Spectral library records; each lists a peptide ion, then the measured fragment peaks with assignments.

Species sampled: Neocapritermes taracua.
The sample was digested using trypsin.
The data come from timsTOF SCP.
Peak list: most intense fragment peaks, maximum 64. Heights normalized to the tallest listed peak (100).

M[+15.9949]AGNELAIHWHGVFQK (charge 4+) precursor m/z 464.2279
[240.133:7]
[251.147:9] (int IH)
[253.092:9]
[258.143:12] (y2-NH3)
[276.144:7]
[284.085:7]
[296.149:15] (int HW-CO)
[322.185:20] (int AIH)
[324.141:18] (int HW)
[326.144:14] (b4-CH4SO)
[354.138:8]
[362.145:5] (a4)
[365.107:11]
[369.173:6]
[382.132:25]
[390.139:13] (b4)
[409.159:9]
[422.233:25] (y3)
[433.205:10]
[441.218:6] (int HGVF)
[443.188:8]
[452.232:7]
[455.182:56] (b5-CH4SO)
[460.179:7]
[480.228:7] (int WHGV)
[495.212:9]
[502.152:9] (b5-NH3)
[508.261:11] (int AIHW)
[510.756:6]
[512.253:9]
[519.181:39] (b5)
[521.301:8] (y4)
[551.243:6]
[568.267:18] (b6-CH4SO)
[578.322:34] (y5)
[589.292:15]
[594.297:6]
[617.284:15]
[627.296:6]
[632.261:6] (b6)
[639.301:14] (b7-CH4SO)
[645.305:8]
[701.322:6]
[702.339:6]
[715.381:36] (y6)
[761.321:8]
[764.353:8]
[773.399:9]
[773.409:6]
[801.406:10]
[884.432:10] (y7-NH3)
[892.411:14]
[896.429:5]
[901.458:32] (y7)
[948.469:11]
[965.503:6]
[1038.514:100] (y8)
[1075.511:7] (b10-CH4SO)
[1151.595:24] (y9)
[1161.586:5]
[1196.555:11]
[1205.604:6] (y10-NH3)
[1222.633:48] (y10)
[1464.754:9] (y12)
Estimated confidence: 0.99